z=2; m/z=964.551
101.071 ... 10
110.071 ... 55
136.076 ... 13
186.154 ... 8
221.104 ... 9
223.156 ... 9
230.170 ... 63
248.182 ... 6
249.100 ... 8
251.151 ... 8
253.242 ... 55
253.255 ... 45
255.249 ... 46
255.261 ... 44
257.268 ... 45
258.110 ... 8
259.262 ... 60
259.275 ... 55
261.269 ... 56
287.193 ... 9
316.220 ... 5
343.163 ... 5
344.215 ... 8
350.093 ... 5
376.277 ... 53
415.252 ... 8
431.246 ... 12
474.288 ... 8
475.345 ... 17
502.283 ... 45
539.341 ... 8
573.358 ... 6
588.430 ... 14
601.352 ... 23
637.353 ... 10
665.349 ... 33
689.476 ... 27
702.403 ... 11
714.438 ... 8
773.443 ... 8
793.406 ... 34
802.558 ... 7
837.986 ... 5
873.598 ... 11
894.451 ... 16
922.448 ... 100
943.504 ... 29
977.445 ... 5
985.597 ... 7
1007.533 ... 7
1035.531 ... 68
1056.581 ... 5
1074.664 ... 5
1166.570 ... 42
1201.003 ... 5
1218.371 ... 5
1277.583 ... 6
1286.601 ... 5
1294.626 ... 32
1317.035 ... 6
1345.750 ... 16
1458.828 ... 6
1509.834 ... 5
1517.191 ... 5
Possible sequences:
1) [TMT6plex]-NSAVLNDIVAYYK[TMT6plex] | near certain
Modifications: a TMT 6/10/11-plex tag on the N-terminus and a TMT 6/10/11-plex tag on K13
Molecular formula: C83[13C]8H144N18[15N]2O25
Theoretical neutral mass: 1927.0821 Da
Explained intensity: 23%
Bonds covered: 11 of 12
From protein: Leucine-rich PPR motif-containing protein, mitochondrial (MGAL_10B060224, A0A8B6CJW3)
Organism: Mytilus galloprovincialis
Annotation: cleaved tag (230.170); y1 (376.277); b3 (502.283); b7 (943.504); b4 (601.352); immonium Y (136.076); b2 (431.246); y3 (702.403); y4 (773.443); a3 (474.288); b5 (714.438); b1 (344.215); y2 (539.341); y6 (985.597); a4 (573.358); a1 (316.220); b8 (1056.581)
Likely co-fragmented peptide: [TMT6plex]-GQSYQELMQHLGDGNEALTLVK[TMT6plex], 3+, precursor 963.85. Ions: b2 (415.252); y2 (475.345); y3 (588.430); b4 (665.349); y4 (689.476); b5 (793.406); y5 (802.558); y6 (873.598); b6 (922.448); b7 (1035.531); b8 (1166.570); b9 (1294.626); y11 (1345.750)

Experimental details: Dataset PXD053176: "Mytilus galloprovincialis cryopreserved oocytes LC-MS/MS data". The origin of the sample is Mytilus galloprovincialis. Conditions of this sample: material: oocytes; multiplexed conditions: seawater control, DMSO 1.5 M, ethylene glycol 1.5 M, each cryoprotectant with flash freezing or monitored slow freezing; fraction: 6. Proteins were subjected to digestion with trypsin. Instrument used: LTQ Orbitrap Elite.